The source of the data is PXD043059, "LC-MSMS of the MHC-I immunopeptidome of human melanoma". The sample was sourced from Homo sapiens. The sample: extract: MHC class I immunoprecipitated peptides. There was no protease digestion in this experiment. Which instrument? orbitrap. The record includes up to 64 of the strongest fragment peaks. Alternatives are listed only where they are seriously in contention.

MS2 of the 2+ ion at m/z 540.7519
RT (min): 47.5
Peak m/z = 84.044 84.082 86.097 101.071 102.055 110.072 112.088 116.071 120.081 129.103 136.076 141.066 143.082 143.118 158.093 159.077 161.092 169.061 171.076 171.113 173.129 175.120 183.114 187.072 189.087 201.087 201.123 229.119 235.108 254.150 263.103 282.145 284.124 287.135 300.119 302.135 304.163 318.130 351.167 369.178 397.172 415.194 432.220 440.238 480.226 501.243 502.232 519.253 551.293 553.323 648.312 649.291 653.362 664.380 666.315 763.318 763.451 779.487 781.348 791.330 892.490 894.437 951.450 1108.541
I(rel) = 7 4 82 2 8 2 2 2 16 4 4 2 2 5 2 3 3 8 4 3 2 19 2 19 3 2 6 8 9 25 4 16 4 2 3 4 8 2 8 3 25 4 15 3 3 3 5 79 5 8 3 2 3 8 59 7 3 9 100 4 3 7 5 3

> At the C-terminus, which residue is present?
That is arginine (R).

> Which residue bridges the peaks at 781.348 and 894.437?
gap=113.089; residue=leucine or isoleucine (L/I); residue mass=113.084

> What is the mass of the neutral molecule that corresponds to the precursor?
Take the m/z, subtract 1.00728, multiply what remains by 2, and you get 1079.489 Da.

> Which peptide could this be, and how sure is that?
EGIDFSQER (confident)

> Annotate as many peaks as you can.
imm E-H2O 84.044; imm L/I 86.097; imm Q 101.071; a1+ 102.055; imm R-NH3 112.088; imm F 120.081; int(GI-CO) 143.118; y1-NH3+ 158.093; a2+ 159.077; b2-H2O+ 169.061; int(GI) 171.113; y1+ 175.120; b2+ 187.072; int(ID-CO) 201.123; int(ID) 229.119; int(FS) 235.108; int(DF) 263.103; b3-H2O+ 282.145; y2-NH3+ 287.135; y2+ 304.163; b4-H2O+ 397.172; y3-NH3+ 415.194; y3+ 432.220; y4-H2O+ 501.243; y4-NH3+ 502.232; y4+ 519.253; y5-H2O+ 648.312; b6+ 649.291; y5+ 666.315; y6+ 781.348; y7+ 894.437; y8+ 951.450

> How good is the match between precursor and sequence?
m/z (calc) = 540.7515; error = +0.8 ppm.

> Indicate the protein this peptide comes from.
Ankyrin repeat and SAM domain-containing protein 1A (ANKS1A, Q92625), residues 680 to 688.

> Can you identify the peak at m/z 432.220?
The ion at m/z 432.220 is y3+, corresponding to the last 3 residues (QER), charge 1+.